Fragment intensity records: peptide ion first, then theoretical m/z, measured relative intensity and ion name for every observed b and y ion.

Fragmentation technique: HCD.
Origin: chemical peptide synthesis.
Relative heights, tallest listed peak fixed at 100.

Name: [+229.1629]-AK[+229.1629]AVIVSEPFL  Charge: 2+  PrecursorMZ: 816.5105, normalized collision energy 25
279.170	7 y(2)
376.223	70 y(3)
471.331	11 b(5)(2+)
505.266	3 y(4)
520.865	21 b(6)(2+)
564.381	10 b(7)(2+)
592.298	2 y(5)
628.903	100 b(8)(2+)
658.465	1 b(2)
677.429	31 b(9)(2+)
691.366	2 y(6)
729.502	1 b(3)
750.963	43 b(10)(2+)
828.571	5 b(4)
941.655	7 b(5)
1040.723	11 b(6)
1127.755	7 b(7)
1256.798	42 b(8)

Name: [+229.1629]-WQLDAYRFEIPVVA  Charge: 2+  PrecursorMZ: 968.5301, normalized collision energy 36
189.123	19 y(2)
385.245	20 y(4)
416.250	31 b(1)
544.308	35 b(2)
581.814	26 b(7)(2+)
655.348	9 b(8)(2+)
657.392	10 b(3)
719.869	100 b(9)(2+)
772.419	51 b(4)
776.411	34 b(10)(2+)
824.938	60 b(11)(2+)
843.456	24 b(5)
874.472	46 b(12)(2+)
924.006	28 b(13)(2+)
1006.520	11 b(6)
1093.604	11 y(9)
1164.641	37 y(10)
1392.752	14 y(12)
1438.732	20 b(9)
1520.811	15 y(13)
1551.816	10 b(10)

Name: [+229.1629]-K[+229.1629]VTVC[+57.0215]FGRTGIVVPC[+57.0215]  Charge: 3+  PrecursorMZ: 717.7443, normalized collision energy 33
179.048	22 y(1)
276.101	100 y(2)
294.218	2 b(1)(2+)
343.752	2 b(2)(2+)
375.170	5 y(3)
394.276	3 b(3)(2+)
443.810	2 b(4)(2+)
587.428	2 b(1)
703.921	1 b(8)(2+)
782.955	2 b(10)(2+)
839.497	20 b(11)(2+)
889.032	59 b(12)(2+)
938.566	48 b(13)(2+)
1265.613	1 y(11)

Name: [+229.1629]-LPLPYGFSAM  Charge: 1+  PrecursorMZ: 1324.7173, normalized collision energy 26
343.254	25 b(1)
440.307	4 b(2)
553.391	63 b(3)
772.333	53 y(7)
813.507	21 b(5)
870.529	11 b(6)
885.417	4 y(8)
982.470	100 y(9)
1017.597	26 b(7)
1104.629	21 b(8)
1175.666	24 b(9)

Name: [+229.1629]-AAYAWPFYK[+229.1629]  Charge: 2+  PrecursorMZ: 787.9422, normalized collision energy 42
301.207	69 b(1)
372.244	95 b(2)
376.276	47 y(1)
535.308	100 b(3)
539.339	37 y(2)
606.345	90 b(4)
686.407	12 y(3)
783.460	66 y(4)
792.424	17 b(5)
969.540	7 y(5)
1036.545	2 b(7)
1040.577	2 y(6)
1203.640	1 y(7)

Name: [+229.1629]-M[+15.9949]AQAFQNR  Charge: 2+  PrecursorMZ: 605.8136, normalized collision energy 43
175.119	100 y(1)
289.162	19 y(2)
377.206	13 b(1)
417.220	12 y(3)
448.243	5 b(2)
564.289	17 y(4)
576.301	21 b(3)
635.326	26 y(5)
647.338	23 b(4)
763.385	29 y(6)
794.407	6 b(5)
834.422	91 y(7)

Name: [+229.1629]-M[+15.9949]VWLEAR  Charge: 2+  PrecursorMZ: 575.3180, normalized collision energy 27
175.119	20 y(1)
246.156	100 y(2)
375.199	2 y(3)
377.206	5 b(1)
476.274	3 b(2)
488.283	2 y(4)
662.353	5 b(3)
674.362	5 y(5)
773.430	7 y(6)
775.437	6 b(4)
904.480	31 b(5)
975.517	5 b(6)

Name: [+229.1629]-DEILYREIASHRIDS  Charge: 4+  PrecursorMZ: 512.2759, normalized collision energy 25
106.050	12 y(1)
221.077	15 y(2)
314.164	50 y(5)(2+)
357.680	42 y(6)(2+)
393.199	15 y(7)(2+)
449.741	35 y(8)(2+)
474.240	85 b(2)
490.262	65 y(4)
510.290	31 b(6)(2+)
519.614	15 b(11)(3+)
524.955	73 y(13)(3+)
567.969	12 y(14)(3+)
571.648	38 b(12)(3+)
574.811	92 b(7)(2+)
587.324	54 b(3)
609.342	15 b(13)(3+)
627.321	46 y(5)
631.353	92 b(8)(2+)
647.685	50 b(14)(3+)
666.872	100 b(9)(2+)
673.844	77 y(11)(2+)
710.388	54 b(10)(2+)
714.353	31 y(6)
730.386	54 y(12)(2+)

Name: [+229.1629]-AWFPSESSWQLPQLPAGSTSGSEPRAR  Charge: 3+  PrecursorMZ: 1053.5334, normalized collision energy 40
175.119	20 y(1)
246.156	6 y(2)
250.159	16 y(4)(2+)
301.207	55 b(1)
430.223	2 y(8)(2+)
487.287	67 b(2)
499.310	37 y(4)
552.773	4 y(11)(2+)
634.355	100 b(3)
636.818	12 y(13)(2+)
693.360	3 y(14)(2+)
731.408	2 b(4)
772.406	3 y(7)
805.916	7 y(16)(2+)
818.440	14 b(5)
859.438	4 y(8)
926.487	2 y(18)(2+)
947.482	24 b(6)
960.486	3 y(9)
1034.514	21 b(7)
1047.518	3 y(10)
1104.539	24 y(11)
1106.559	2 y(21)(2+)
1121.547	35 b(8)
1175.576	2 y(12)
1214.596	6 y(23)(2+)
1272.629	18 y(13)
1307.626	9 b(9)
1435.684	6 b(10)
1610.824	2 y(16)

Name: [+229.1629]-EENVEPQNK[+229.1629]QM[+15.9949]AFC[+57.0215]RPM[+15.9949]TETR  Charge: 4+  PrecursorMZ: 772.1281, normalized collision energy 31
276.167	100 y(2)
602.298	12 b(3)
701.367	12 b(4)
752.701	25 y(16)(3+)
830.409	50 b(5)
937.449	38 b(19)(3+)

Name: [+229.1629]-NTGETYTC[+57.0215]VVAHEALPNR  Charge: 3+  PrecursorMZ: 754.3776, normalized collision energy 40
175.119	39 y(1)
289.162	3 y(2)
344.213	23 b(1)
386.215	56 y(3)
418.722	18 y(7)(2+)
445.261	18 b(2)
454.241	2 y(8)(2+)
499.299	17 y(4)
502.282	25 b(3)
503.775	1 y(9)(2+)
553.309	4 y(10)(2+)
570.336	70 y(5)
631.325	98 b(4)
633.325	4 y(11)(2+)
699.378	52 y(6)
732.373	100 b(5)
836.437	34 y(7)
846.398	2 b(13)(2+)
880.425	2 y(15)(2+)
895.436	32 b(6)
907.474	38 y(8)
996.484	19 b(7)
1006.543	26 y(9)
1105.611	7 y(10)
1156.514	16 b(8)
1255.583	5 b(9)
1265.642	5 y(11)
1354.651	3 b(10)
1366.690	3 y(12)
1425.688	2 b(11)

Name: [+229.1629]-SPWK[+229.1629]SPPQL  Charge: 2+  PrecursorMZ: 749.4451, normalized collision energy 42
132.102	1 y(1)
260.160	9 y(2)
317.202	83 b(1)
357.213	52 y(3)
414.255	3 b(2)
454.266	100 y(4)
479.300	36 b(4)(2+)
522.816	48 b(5)(2+)
541.298	3 y(5)
571.342	6 b(6)(2+)
600.334	15 b(3)
683.898	4 b(8)(2+)
898.556	4 y(6)
957.592	9 b(4)
1044.624	4 b(5)
1084.635	1 y(7)
1181.688	5 y(8)